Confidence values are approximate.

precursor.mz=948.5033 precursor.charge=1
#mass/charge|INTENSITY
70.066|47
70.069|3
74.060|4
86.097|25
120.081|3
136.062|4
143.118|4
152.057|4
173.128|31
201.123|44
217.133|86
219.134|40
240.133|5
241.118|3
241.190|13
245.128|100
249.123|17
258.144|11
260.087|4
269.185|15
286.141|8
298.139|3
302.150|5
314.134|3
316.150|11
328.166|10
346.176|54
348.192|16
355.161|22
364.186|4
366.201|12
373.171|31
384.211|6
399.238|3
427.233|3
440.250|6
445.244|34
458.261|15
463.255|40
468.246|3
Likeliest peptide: SLDGIPFTV [high, 99%]
Chemical formula: C44H69N9O14; Monoisotopic mass: 947.4964 Da; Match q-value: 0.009; Organism: Homo sapiens; Order not shown by the fragments: S1-L2, T8-V9
Annotation: [(70.066, "Imm-P"), (74.060, "Imm-T"), (86.097, "Imm-L/I"), (120.081, "Imm-F"), (173.128, "a2"), (201.123, "b2"), (217.133, "internal-PF-CO"), (219.134, "y2"), (245.128, "internal-PF"), (249.123, "internal-FT"), (286.141, "internal-LDG"), (316.150, "b3"), (328.166, "internal-PFT-H2O"), (346.176, "internal-PFT"), (348.192, "y3-H2O"), (355.161, "b4-H2O"), (366.201, "y3"), (373.171, "b4"), (445.244, "y4-H2O"), (463.255, "y4"), (468.246, "b5-H2O")]

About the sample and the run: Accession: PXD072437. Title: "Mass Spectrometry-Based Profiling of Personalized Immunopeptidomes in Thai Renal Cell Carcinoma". Taxon: Homo sapiens. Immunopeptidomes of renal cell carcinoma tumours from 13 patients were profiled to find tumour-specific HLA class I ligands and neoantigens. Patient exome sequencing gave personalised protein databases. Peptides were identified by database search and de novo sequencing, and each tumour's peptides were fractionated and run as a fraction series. Sample details: material: kidney tumour tissue; clinical group: renal cell carcinoma; extract: HLA class I immunopeptides (W6/32 immunoprecipitation); fraction: 8. Digestion protocol: none (no protease). Instrument | Q Exactive HF.